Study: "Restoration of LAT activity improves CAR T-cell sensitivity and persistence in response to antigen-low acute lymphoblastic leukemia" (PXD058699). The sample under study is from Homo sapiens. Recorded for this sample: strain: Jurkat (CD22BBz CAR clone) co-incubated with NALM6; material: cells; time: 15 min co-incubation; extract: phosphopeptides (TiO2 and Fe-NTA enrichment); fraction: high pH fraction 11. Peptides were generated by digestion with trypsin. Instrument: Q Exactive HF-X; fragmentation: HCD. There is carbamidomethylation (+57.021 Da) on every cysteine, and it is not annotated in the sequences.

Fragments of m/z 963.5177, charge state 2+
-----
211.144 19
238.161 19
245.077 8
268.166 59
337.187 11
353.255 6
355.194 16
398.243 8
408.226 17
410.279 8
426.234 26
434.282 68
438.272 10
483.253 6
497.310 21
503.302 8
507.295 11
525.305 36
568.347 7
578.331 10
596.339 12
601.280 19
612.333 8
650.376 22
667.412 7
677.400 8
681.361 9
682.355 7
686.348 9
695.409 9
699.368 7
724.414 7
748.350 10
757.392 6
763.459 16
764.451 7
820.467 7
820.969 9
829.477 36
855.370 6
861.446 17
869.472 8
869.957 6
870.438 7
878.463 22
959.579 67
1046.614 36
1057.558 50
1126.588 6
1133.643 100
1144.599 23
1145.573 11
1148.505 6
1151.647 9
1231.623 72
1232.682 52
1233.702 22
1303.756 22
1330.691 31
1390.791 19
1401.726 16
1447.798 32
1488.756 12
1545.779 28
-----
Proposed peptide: GLPLGSAVSSPVLFS[Phospho]PVGR[Label:13C(6)]
ID confidence: 0.99
Other contenders: n/a
PTMs: phosphorylation on S15 and a heavy SILAC label on R19
Bond coverage: 12 of 18
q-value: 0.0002
Protein: Nuclear pore complex protein Nup133 (NUP133, Q8WUM0)
Position in protein: 36-54
Organism: Homo sapiens
Neutral mass: 1925.021 Da
Order taken from the database: G1-L2, P11-L13, P16-V17, G18-R19
Assigned peaks: 238.161: y2, 434.282: y4, 601.280: y5, 748.350: y6, 1057.558: y9, 1231.623: y11, 1330.691: y12, 1401.726: y13, 1488.756: y14, 1545.779: y15, 878.463: y17^2, 268.166: b3, 438.272: b5, 525.305: b6, 596.339: b7, 695.409: b8, 869.472: b10, 503.302: y5-H3PO4, 650.376: y6-H3PO4, 763.459: y7-H3PO4, 959.579: y9-H3PO4, 1046.614: y10-H3PO4, 1126.588: y10-H2O, 1133.643: y11-H3PO4, 1303.756: y13-H3PO4, 1390.791: y14-H3PO4, 1447.798: y15-H3PO4, 829.477: y17-H3PO4^2, 869.957: y17-NH3^2, 507.295: b6-H2O, 578.331: b7-H2O, 677.400: b8-H2O, 410.279: a5, 497.310: a6, 568.347: a7, 667.412: a8, 211.144: int(LP), 426.234: int(PLGSA)